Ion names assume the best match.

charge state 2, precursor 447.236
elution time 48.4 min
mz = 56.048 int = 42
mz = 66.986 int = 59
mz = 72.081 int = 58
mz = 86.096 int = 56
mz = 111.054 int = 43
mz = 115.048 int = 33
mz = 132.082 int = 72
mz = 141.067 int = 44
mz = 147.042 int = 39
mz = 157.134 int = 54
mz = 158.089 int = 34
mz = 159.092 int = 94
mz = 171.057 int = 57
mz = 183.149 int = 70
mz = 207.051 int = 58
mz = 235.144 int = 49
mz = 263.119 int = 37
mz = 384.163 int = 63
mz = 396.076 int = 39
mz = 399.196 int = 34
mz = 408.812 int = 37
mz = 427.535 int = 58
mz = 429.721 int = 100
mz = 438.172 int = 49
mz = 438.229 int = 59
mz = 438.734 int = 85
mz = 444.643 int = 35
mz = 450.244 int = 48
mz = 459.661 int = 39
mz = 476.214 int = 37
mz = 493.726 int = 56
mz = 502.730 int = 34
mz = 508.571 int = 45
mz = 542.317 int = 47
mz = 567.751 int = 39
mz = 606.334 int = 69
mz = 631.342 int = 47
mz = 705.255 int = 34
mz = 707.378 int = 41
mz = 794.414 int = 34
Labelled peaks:
mz,ion
450.244,y(3) +QFR
606.334,y(5) +GV
707.378,y(6) +T
438.229,p-H2O++
72.081,V immonium
159.092,W immonium
Match: WTGVQFR
Estimated confidence: 60%

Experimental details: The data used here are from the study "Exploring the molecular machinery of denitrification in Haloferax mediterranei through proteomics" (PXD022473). Material from Haloferax mediterranei ATCC 33500 was analysed. Recorded for this sample: strain: R-4 (ATCC 33500); material: membrane fraction (detergent micelles); genotype: wild type; treatment: anaerobic with 50 mM nitrate (denitrifying); time: 6 days anaerobic incubation; medium: 20% salt water with 0.5% yeast extract; extract: Triton X-100 solubilised membrane proteins; method: reversed-phase peptide LC, positive ESI QTOF, Auto MS/MS. The proteins had been digested by trypsin. The method of fragmentation was CID.